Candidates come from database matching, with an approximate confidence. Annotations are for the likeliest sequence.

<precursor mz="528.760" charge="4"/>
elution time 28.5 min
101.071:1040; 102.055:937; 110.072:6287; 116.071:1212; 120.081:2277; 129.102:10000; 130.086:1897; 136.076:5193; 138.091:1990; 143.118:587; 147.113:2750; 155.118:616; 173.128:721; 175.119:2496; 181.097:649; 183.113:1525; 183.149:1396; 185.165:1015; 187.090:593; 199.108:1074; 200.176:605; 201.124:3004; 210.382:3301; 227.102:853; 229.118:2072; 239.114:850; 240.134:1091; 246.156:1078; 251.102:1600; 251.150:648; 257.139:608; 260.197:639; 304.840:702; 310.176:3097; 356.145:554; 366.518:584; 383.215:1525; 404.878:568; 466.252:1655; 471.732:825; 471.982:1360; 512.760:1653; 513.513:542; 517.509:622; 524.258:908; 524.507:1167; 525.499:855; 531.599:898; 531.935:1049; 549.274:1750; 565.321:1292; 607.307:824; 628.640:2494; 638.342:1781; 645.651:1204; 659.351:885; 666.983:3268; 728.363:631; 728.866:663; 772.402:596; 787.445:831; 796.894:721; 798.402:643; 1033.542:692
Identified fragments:
- y1, 175.119
- y2, 246.156
- y3, 383.215
- y9²⁺, 549.274
- y9³⁺, 366.518
- y12²⁺, 728.363
- y13²⁺, 796.894
- y13³⁺, 531.599
- y15³⁺, 628.640
- y15⁴⁺, 471.732
- y16³⁺, 666.983
- b2, 229.118
- y4-CH4SO, 466.252
- y5-CH4SO, 565.321
- y9-CH4SO, 1033.542
- a2, 201.124
- precursor-CH4SO⁴⁺, 512.760
- precursor-H2O⁴⁺, 524.258
- precursor-NH3⁴⁺, 524.507
- internal-PEE, 356.145
- imm. Q, 101.071
- imm. E, 102.055
- imm. H, 110.072
- imm. Y, 136.076
- y15⁴⁺ isotope, 471.982
- y13³⁺ isotope, 531.935
- y12²⁺ isotope, 728.866
Assignment: LDYQHTEKPEELVM[Oxidation]HAR
Reliability: 99%
Molecular formula: C91H142N26O30S
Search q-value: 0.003
Source protein: Lactate utilization protein B (lutB, O07021)
Residues: 174-190
Organism: Bacillus subtilis
Measured neutral mass: 2111.011 Da

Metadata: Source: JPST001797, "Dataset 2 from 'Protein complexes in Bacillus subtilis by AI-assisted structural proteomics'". Taxonomy: Bacillus subtilis subsp. subtilis str. 168. Whole-cell crosslinking mass spectrometry maps protein-protein interactions in Bacillus subtilis. Cells were crosslinked in suspension with the cleavable crosslinker DSSO, lysed, and this dataset covers the cell debris (insoluble) proteome, digested, enriched and fractionated by strong cation exchange and peptide size exclusion chromatography. Interactions were used to validate AlphaFold-Multimer structural models. Sample details: strain: 168; material: cell debris (insoluble fraction); treatment: in-cell crosslinking with DSSO; fraction: SCX 15-16. Enzymatic digestion was performed using trypsin. Which instrument? Q Exactive HF.